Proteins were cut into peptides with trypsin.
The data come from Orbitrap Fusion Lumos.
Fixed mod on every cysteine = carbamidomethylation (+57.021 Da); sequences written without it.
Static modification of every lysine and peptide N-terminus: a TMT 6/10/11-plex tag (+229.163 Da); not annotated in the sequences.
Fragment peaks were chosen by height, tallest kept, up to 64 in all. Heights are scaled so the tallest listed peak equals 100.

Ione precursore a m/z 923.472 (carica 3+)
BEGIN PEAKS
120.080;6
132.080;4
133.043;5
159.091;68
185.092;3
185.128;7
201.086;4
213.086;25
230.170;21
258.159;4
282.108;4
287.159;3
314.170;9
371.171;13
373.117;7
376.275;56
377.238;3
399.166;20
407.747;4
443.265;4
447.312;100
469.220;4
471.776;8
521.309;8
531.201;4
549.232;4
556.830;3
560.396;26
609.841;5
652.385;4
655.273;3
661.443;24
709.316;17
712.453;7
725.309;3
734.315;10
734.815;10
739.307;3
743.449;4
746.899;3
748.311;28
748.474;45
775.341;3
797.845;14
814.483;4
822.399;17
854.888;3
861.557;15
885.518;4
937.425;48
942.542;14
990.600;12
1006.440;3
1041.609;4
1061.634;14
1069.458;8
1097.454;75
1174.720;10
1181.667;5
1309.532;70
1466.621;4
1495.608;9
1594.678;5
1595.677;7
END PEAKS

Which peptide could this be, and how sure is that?
FCGDLDCPDWVLAEISTLAK
Confidence: confident

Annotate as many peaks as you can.
- 120.080: immonium F
- 133.043: immonium C(cam)
- 159.091: immonium W
- 185.092: internal PD-CO
- 185.128: internal LA
- 201.086: internal AE
- 213.086: internal PD
- 230.170: tag ion
- 314.170: internal LAE
- 373.117: internal DCP
- 376.275: y1
- 377.238: b1
- 399.166: internal PDW
- 447.312: y2
- 560.396: y3
- 661.443: y4
- 709.316: b4
- 748.474: y5
- 822.399: b5
- 861.557: y6
- 937.425: b6
- 990.600: y7
- 1061.634: y8
- 1069.458: a7
- 1097.454: b7
- 1174.720: y9
- 1309.532: b9
- 1495.608: b10
- 1594.678: b11
- 1595.677: b11 M+1